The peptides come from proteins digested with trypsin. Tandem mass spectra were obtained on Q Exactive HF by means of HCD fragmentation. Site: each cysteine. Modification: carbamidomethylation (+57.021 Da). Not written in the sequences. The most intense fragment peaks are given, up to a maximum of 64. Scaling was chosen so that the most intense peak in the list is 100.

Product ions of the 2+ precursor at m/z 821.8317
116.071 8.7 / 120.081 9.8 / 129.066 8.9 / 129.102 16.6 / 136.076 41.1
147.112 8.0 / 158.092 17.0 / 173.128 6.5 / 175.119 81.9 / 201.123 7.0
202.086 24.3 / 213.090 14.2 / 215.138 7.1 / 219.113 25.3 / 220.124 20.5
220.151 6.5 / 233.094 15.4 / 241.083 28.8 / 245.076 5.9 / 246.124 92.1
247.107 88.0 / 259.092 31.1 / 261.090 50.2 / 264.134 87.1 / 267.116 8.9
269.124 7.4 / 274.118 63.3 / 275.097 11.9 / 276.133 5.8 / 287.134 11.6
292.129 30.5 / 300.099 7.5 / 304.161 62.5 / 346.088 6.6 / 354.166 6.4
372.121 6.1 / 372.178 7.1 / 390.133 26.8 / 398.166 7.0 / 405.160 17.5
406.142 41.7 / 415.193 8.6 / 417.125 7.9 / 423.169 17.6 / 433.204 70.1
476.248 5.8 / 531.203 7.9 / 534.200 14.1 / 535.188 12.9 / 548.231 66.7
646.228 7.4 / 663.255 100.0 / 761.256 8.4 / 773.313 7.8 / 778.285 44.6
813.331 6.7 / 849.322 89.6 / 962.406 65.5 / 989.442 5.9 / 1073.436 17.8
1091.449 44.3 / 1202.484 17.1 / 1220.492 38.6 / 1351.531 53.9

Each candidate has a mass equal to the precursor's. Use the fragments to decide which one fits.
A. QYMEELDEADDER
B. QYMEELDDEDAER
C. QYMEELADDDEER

QYMEELADDDEER, option C. Totals of matched b and y ions: 9 for A, 9 for B and 13 for C.

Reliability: high
Peak labels: y1 175.12, y2 304.16, y3 433.20, y4 548.23, y5 663.26, y6 778.29, y7 849.32, y8 962.41, y9 1091.45, y10 1220.49, y11 1351.53, b2 292.13, b3 423.17, y1-NH3 158.09, y2-NH3 287.13, y3-H2O 415.19, y4-NH3 531.20, y5-NH3 646.23, y6-NH3 761.26, y9-H2O 1073.44, y10-H2O 1202.48, b2-H2O 274.12, b3-H2O 405.16, b3-NH3 406.14, b4-H2O 534.20, b4-NH3 535.19, a2 264.13, internal-ME-CO 233.09, internal-EE-H2O 241.08, internal-DE 245.08, internal-EE 259.09, internal-ME 261.09, internal-DDD 346.09, internal-EEL-H2O 354.17, internal-MEE-H2O 372.12, internal-EEL 372.18, internal-MEE 390.13, internal-ADDD 417.13, immonium Y 136.08